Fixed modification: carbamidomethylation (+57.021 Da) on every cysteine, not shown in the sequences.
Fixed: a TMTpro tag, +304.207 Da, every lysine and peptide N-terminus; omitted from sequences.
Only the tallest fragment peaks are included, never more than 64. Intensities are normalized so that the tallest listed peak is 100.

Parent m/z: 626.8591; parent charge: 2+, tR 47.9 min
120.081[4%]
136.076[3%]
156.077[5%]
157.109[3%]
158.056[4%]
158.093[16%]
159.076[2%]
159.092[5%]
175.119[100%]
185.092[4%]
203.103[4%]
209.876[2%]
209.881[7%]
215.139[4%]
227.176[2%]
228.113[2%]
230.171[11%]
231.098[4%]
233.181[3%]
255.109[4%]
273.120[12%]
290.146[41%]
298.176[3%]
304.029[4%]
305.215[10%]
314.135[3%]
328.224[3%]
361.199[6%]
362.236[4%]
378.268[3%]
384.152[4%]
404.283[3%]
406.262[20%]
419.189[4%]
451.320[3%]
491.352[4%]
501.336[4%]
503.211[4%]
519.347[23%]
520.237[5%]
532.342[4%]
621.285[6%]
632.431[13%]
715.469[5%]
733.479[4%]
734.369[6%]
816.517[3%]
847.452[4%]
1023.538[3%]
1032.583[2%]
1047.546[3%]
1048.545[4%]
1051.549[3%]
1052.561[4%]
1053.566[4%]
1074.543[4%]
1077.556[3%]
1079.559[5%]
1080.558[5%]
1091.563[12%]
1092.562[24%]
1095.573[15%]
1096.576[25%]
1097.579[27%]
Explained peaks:
| m/z | ion |
|---|---|
| 175.119 | y1 |
| 290.146 | y2 |
| 419.189 | y3 |
| 520.237 | y4 |
| 621.285 | y5 |
| 734.369 | y6 |
| 847.452 | y7 |
| 406.262 | b1 |
| 519.347 | b2 |
| 632.431 | b3 |
| 733.479 | b4 |
| 157.109 | y1-H2O |
| 158.093 | y1-NH3 |
| 273.120 | y2-NH3 |
| 503.211 | y4-NH3 |
| 501.336 | b2-H2O |
| 715.469 | b4-H2O |
| 816.517 | b5-H2O |
| 378.268 | a1 |
| 491.352 | a2 |
| 185.092 | TT-H2O internal |
| 203.103 | TT internal |
| 215.139 | LT internal |
| 227.176 | IL internal |
| 231.098 | TE internal |
| 328.224 | ILT internal |
| 305.215 | tag ion |
Hits:
1) TILTTEDR - 99%
Modifications: only the fixed ones
Molecular formula: C47[13C]7H94N12[15N]2O19
Error: +3.3 ppm
Intensity explained: 58%
Protein: Flavin-containing monooxygenase 5 (Fmo5, Q8K4C0)
Position in protein: 487-494
Measured neutral mass: 1251.704 Da

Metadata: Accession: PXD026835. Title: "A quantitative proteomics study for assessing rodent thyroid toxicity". Sample: Rattus norvegicus. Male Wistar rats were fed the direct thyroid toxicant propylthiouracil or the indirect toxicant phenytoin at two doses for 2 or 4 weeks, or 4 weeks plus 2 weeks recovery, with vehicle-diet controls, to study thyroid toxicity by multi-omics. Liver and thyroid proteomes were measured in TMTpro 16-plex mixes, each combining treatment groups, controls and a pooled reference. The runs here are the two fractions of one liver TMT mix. Peptides were generated by digestion with trypsin. Acquired on Q Exactive HF with HCD.